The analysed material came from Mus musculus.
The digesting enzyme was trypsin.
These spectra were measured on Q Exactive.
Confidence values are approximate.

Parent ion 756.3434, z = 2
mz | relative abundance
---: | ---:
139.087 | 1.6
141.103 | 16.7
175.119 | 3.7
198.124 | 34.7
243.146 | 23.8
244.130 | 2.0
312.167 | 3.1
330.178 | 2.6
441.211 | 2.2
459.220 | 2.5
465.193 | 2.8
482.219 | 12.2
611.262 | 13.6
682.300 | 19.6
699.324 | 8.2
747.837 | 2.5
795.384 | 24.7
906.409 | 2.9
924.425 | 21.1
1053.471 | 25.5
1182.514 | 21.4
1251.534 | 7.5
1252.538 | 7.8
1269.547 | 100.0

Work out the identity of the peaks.
175.119: y1 +R, 482.219: y3 +C[Carbamidomethyl]F, 611.262: y4 +E, 682.300: y5 +A, 795.384: y6 +L, 924.425: y7 +E, 1053.471: y8 +E, 1182.514: y9 +E, 1269.547: y10 +S, 699.324: y11²⁺ +K, 243.146: b2 +[Carbamidomethyl]-GK, 330.178: b3 +S, 459.220: b4 +E, 465.193: y3-NH3, 906.409: y7-H2O, 1251.534: y10-H2O, 312.167: b3-H2O, 441.211: b4-H2O, 747.837: parent-NH3²⁺, 1252.538: y10-H2O M+1

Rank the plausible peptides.
[Carbamidomethyl]-GKSEEELAEC[Carbamidomethyl]FR, probability 90%

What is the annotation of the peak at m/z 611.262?
The peak at m/z 611.262 is the ion y4, which here means the last 4 residues (ECFR), charge 1+.

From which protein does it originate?
Troponin C, skeletal muscle (Tnnc2, P20801), residues 90 to 101.

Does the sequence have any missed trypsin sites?
1; cleavage was missed after K2.

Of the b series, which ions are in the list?
b2, b3 and b4.